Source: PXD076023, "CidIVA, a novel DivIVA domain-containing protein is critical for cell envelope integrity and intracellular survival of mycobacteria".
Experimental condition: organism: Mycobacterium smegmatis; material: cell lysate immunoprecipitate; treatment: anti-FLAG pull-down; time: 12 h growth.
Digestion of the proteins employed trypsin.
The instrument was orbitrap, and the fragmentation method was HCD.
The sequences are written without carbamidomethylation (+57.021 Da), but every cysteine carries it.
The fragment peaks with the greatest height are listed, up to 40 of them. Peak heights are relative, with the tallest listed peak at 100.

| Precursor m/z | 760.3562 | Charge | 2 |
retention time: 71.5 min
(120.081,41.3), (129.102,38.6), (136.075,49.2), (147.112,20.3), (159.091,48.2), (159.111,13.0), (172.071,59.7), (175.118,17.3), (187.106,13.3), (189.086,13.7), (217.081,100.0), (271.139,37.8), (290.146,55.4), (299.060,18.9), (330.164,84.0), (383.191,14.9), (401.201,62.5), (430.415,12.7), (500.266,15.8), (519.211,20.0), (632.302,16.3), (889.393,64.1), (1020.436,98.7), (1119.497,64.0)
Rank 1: SELAVMGAELGGDDR, 99%
Formula: C61H102N18O25S | Backbone bonds with an ion: 9 of 14 | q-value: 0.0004
Marked peaks: b2 = 217.08, y10 = 1020.44, b3 = 330.16, y9 = 889.39, y11 = 1119.50, b4 = 401.20, y2 = 290.15, y5 = 519.21, y1 = 175.12, y6 = 632.30, b5 = 500.27, b4-H2O = 383.19, a2 = 189.09